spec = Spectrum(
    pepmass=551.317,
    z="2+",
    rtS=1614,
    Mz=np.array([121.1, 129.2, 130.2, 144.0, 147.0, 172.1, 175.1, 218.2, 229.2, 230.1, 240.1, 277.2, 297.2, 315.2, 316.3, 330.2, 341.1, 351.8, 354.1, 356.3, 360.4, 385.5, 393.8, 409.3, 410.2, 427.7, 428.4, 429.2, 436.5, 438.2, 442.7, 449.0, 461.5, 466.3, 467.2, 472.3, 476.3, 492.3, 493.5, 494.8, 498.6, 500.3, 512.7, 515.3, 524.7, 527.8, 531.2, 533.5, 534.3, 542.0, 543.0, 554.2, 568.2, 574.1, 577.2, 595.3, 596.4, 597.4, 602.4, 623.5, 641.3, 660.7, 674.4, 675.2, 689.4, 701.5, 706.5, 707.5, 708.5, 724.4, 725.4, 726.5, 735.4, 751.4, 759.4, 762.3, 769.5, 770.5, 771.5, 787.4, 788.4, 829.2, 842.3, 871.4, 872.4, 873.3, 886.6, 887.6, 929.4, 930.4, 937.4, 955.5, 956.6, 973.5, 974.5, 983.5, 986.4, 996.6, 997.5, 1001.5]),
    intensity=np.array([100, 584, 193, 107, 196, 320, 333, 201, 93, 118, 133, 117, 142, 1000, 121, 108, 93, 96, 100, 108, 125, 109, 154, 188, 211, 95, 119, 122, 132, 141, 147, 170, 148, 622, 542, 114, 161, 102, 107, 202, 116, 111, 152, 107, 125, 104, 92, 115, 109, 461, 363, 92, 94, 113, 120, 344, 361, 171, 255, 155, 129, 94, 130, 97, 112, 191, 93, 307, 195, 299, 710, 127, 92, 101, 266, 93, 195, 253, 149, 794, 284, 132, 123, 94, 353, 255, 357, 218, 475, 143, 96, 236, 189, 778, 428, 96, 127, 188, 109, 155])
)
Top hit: KSGQVSSLPAK
Estimated confidence: confident, 99%
Molecular formula: C47H84N14O16 | Theoretical neutral mass: 1100.6190 Da | Cleavages seen: 9 of 10 | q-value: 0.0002 | Protein: RGG repeats nuclear RNA binding protein A (RGGA, O23523) | Protein positions: 32-42 | Observed mass: 1100.619 Da | Stretches of unproven order: G3-Q4
Peaks accounted for:
- 147.0: y1
- 218.2: y2
- 315.2: y3
- 515.3: y5
- 602.4: y6
- 701.5: y7
- 886.6: y9
- 973.5: y10
- 500.3: b5
- 674.4: b7
- 787.4: b8
- 955.5: b10
- 129.2: y1-18
- 297.2: y3-18
- 410.2: y4-18
- 542.0: p-18^2
- 788.4: b8 13C
- 887.6: y9 13C
- 974.5: y10 13C

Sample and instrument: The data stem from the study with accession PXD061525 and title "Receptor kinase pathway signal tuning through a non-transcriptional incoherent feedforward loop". Sample origin: Arabidopsis thaliana. Anti-GFP immunoprecipitation of MAKR5-GFP, SDS-PAGE, in-gel trypsin digestion (5 lane slices for shotgun, or MAKR5 band for phospho analysis); nano-LC C18 on an Orbitrap Fusion, DDA top speed, HCD, ion-trap MS2. The sample: treatment: CLE45 peptide; material: roots; dose: 20 nM; time: 3 h treatment; extract: anti-GFP immunoprecipitate, gel lane 15-250 kDa. The digesting enzyme was trypsin. Tandem mass spectra were obtained on Orbitrap Fusion. Fragments were measured at unit resolution, so match them within 0.5 m/z.